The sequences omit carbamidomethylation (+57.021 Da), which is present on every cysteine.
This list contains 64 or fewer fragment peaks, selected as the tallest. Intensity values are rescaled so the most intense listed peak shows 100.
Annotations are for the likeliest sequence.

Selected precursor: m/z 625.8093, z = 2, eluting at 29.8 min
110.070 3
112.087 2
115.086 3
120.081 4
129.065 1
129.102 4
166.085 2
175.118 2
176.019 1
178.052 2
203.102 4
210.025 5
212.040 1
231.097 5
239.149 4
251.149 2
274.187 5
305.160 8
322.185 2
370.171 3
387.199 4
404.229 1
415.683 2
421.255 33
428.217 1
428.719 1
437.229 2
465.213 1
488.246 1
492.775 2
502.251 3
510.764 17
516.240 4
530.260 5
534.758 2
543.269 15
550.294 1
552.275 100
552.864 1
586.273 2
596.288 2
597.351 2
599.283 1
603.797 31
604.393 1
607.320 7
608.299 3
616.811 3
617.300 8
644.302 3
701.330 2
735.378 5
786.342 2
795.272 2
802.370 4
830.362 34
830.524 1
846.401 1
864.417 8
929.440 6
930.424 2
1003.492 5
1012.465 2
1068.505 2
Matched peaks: R-NH3 immonium 112.087, F immonium 120.081, y1 166.085, a2 203.102, b2 231.097, y2-NH3 305.160, y2 322.185, b3-NH3 370.171, b3 387.199, y3-NH3 404.229, b7++ 415.683, y3 421.255, b8++ 465.213, a4 488.246, y8-NH3++ 502.251, y8++ 510.764, b4 516.240, b9-NH3++ 534.758, b9++ 543.269, y4 550.294, y5 607.320, precursor-H2O++ 616.811, precursor-NH3++ 617.300, b5 644.302, b6 701.330, y6 735.378, a7 802.370, b7 830.362, y7-H2O 846.401, y7 864.417, b8 929.440, y8-NH3 1003.492, b9-NH3 1068.505
Candidate peptides:
1) TEREQGEVRF [firm]
Precursor error: -0.9 ppm
Cleavages seen: 8 of 9
Protein match: Ubiquitin carboxyl-terminal hydrolase isozyme L1 (UCHL1, P09936)
Residues: 205-214
Species: Homo sapiens
Order not shown by the fragments: T1-E2

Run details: The sample was obtained from Homo sapiens. Sample conditions: material: prefrontal cortex, sarkosyl-insoluble filament extract; clinical group: FTLD-TDP type C; extract: sarkosyl-insoluble, chymotrypsin digest; fraction: 1. The protease here was chymotrypsin. Data were collected with HCD fragmentation on Q Exactive Plus.